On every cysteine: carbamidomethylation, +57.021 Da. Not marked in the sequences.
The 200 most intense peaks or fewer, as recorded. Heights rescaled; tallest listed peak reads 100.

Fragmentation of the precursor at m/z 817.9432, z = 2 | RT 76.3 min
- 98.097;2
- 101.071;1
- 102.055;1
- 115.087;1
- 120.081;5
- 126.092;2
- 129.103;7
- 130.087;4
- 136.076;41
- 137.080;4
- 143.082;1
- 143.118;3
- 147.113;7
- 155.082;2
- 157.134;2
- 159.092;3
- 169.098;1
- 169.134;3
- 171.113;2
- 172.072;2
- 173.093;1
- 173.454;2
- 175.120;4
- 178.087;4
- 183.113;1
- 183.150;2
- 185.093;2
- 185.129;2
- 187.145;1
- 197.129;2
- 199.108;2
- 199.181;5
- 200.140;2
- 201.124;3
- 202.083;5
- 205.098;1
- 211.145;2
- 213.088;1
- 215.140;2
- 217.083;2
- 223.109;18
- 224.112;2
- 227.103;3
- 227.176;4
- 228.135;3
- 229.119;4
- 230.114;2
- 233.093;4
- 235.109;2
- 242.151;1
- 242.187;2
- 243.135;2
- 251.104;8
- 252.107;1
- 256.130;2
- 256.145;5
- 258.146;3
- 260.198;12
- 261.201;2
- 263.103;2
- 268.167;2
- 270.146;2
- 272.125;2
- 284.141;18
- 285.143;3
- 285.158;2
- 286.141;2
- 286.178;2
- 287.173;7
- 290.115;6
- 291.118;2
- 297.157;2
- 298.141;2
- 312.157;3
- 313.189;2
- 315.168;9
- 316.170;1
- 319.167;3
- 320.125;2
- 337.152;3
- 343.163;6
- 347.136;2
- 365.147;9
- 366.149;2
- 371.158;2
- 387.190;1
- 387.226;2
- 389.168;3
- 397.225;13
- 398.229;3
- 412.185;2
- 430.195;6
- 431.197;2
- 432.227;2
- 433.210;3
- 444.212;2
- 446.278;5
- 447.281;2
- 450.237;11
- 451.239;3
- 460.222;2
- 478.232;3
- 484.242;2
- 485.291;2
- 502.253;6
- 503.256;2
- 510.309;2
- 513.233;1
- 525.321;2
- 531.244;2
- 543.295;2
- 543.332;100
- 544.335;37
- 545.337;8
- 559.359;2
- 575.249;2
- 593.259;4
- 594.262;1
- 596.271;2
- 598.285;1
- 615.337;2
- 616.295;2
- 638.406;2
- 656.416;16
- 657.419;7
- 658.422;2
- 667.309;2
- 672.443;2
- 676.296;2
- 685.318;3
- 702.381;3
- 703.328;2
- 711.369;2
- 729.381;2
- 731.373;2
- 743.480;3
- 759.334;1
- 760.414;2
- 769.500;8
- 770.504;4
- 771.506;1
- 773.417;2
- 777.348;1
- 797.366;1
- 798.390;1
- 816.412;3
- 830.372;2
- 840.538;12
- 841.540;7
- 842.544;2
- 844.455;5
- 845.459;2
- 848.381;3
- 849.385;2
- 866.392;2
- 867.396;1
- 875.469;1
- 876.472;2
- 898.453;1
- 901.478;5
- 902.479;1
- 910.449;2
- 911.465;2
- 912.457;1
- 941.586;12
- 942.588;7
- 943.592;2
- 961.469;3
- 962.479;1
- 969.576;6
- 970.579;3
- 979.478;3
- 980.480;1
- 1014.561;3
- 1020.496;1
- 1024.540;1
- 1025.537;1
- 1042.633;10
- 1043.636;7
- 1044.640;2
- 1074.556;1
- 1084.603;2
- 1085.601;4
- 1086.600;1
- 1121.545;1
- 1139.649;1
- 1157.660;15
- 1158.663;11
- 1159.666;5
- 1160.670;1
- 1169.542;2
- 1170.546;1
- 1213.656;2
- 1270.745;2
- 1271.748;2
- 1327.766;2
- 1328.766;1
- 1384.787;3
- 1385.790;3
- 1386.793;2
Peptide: YSGGLDTTAIIPWLK (confidence 0.99)
Modified residues: none
Calculated monoisotopic mass: 1633.8716 Da
Error: +0.2 ppm
Bonds covered: 13 of 14
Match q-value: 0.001
Stretches of unproven order: Y1-S2
Assigned peaks: 129.103 = y1-H2O; 130.087 = y1-NH3; 136.076 = imm(Y); 137.080 = imm(Y)+i; 143.118 = int. GL-CO; 147.113 = y1; 155.082 = int. TA-H2O; 157.134 = int. AI-CO; 159.092 = imm(W); 171.113 = int. GL; 173.093 = int. TA; 183.150 = int. IP-CO; 185.129 = int. AI; 199.181 = int. II-CO; 201.124 = int. LD-CO; 202.083 = int. SGG; 211.145 = int. IP; 217.083 = int. DT; 223.109 = a2; 224.112 = a2+i; 227.176 = int. II; 228.135 = int. GGL; 229.119 = int. LD; 233.093 = b2-H2O; 242.187 = y2-H2O; 251.104 = b2; 252.107 = b2+i; 256.145 = int. PW-CO; 260.198 = y2; 261.201 = y2+i; 268.167 = int. TAI-H2O; 284.141 = int. PW; 285.143 = int. PW+i; 286.141 = int. GLD; 286.178 = int. TAI; 290.115 = b3-H2O; 291.118 = b3-H2O+i; 315.168 = int. SGGL; 316.170 = int. SGGL+i; 337.152 = a4; 343.163 = int. GGLD; 347.136 = b4-H2O; 365.147 = b4; 366.149 = b4+i; 387.190 = int. GLDT; 387.226 = int. TTAI; 389.168 = int. DTTA; 397.225 = int. IPW; 398.229 = int. IPW+i; 446.278 = y3; 447.281 = y3+i; 450.237 = a5; 451.239 = a5+i; 460.222 = b5-H2O; 478.232 = b5; 510.309 = int. IIPW; 525.321 = y4-H2O; 543.332 = y4; 544.335 = y4+i; 545.337 = y4+2i; 575.249 = b6-H2O; 593.259 = b6; 594.262 = b6+i; 656.416 = y5; 657.419 = y5+i; 658.422 = y5+2i; 676.296 = b7-H2O; 769.500 = y6; 770.504 = y6+i; 771.506 = y6+2i; 777.348 = b8-H2O; 840.538 = y7; 841.540 = y7+i; 842.544 = y7+2i; 848.381 = b9-H2O; 849.385 = b9-H2O+i; 866.392 = b9; 867.396 = b9+i; 941.586 = y8; 942.588 = y8+i; 943.592 = y8+2i; 961.469 = b10-H2O; 962.479 = b10-H2O+i; 979.478 = b10; 980.480 = b10+i; 1042.633 = y9; 1043.636 = y9+i; 1044.640 = y9+2i; 1074.556 = b11-H2O; 1139.649 = y10-H2O; 1157.660 = y10; 1158.663 = y10+i; 1159.666 = y10+2i; 1160.670 = y10+3i; 1270.745 = y11; 1271.748 = y11+i; 1327.766 = y12; 1328.766 = y12+i; 1384.787 = y13; 1385.790 = y13+i; 1386.793 = y13+2i

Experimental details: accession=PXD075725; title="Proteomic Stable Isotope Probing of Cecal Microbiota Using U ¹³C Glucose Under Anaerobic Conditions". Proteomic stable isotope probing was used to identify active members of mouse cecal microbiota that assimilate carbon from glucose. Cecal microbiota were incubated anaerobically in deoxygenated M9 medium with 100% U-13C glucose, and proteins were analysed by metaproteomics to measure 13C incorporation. Recorded for this sample: organism: mouse cecal microbiota; treatment: 100% U-13C glucose labelling; medium: deoxygenated M9 medium with 0.3 g/L sodium thioglycolate; setting: anaerobic incubation. Protease used: trypsin. Fragment spectra were generated by HCD and measured on Orbitrap Fusion Lumos.